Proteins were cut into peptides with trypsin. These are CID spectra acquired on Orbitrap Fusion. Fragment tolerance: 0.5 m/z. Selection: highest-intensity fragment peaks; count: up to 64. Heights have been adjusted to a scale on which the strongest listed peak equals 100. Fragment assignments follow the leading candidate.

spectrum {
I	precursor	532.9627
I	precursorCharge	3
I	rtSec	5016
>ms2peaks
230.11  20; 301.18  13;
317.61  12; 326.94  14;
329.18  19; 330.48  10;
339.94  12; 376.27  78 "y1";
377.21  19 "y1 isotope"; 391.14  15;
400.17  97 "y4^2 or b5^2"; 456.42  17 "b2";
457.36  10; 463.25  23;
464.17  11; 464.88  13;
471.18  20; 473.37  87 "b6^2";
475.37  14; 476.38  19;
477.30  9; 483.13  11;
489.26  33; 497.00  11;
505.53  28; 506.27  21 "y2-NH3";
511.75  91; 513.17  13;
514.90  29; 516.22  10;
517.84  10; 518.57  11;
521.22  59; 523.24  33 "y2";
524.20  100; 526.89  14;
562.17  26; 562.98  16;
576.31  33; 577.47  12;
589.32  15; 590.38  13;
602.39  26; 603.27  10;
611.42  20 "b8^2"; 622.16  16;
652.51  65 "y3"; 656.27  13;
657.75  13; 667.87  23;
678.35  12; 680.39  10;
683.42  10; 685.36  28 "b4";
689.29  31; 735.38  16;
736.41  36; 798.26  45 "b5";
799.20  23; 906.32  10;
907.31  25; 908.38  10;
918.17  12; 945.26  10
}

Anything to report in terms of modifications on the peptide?
Yes, the peptide has a TMT 6/10/11-plex tag on the N-terminus, oxidation on M6, oxidation on M8 and a TMT 6/10/11-plex tag on K9.

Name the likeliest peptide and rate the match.
[+229.1629]-ILDNLM[+15.9949]EM[+15.9949]K[+229.1629], high, 99%

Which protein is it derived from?
Sec1 family domain-containing protein 1 (SCFD1, Q8WVM8), residues 550 to 558.